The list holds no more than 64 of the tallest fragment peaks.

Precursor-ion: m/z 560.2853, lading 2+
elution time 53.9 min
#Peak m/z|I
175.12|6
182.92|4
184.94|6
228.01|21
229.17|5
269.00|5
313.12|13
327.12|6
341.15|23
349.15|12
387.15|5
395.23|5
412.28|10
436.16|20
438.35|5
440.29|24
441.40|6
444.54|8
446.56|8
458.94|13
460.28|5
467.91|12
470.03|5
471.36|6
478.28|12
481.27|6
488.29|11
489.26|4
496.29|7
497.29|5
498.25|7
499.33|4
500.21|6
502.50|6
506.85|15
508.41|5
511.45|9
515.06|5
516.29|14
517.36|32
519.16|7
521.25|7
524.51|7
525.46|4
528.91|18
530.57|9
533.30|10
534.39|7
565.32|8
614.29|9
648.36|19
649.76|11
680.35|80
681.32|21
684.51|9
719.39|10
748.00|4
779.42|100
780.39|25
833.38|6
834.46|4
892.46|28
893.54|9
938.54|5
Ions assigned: 175.12 = y1, 349.15 = y3, 436.16 = y4, 565.32 = y5, 680.35 = y6, 779.42 = y7, 892.46 = y8, 496.29 = y9++, 228.01 = b3, 341.15 = b4, 440.29 = b5, 313.12 = a4, 412.28 = a5, 441.40 = b5 13C, 681.32 = y6 13C, 780.39 = y7 13C, 893.54 = y8 13C
First choice: AGVIVDESSSR
Probability: 99%
Modified residues: none
Molecular formula: C45H78N14O19
Precursor mass error: -0.6 ppm
Share of listed intensity explained: 52%
Cleavages seen: 8 of 10
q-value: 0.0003
Order not fixed by the main ion series: A1-G2

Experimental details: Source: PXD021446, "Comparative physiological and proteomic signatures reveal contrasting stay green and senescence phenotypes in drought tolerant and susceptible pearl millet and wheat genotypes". Organisms in this study: Triticum aestivum and [Pennisetum] glaucum subsp. monodii. The proteins were cleaved with trypsin. Tandem mass spectra were obtained on LTQ Orbitrap Elite by means of CID fragmentation. Low-resolution MS/MS; allow 0.5 m/z on fragment masses.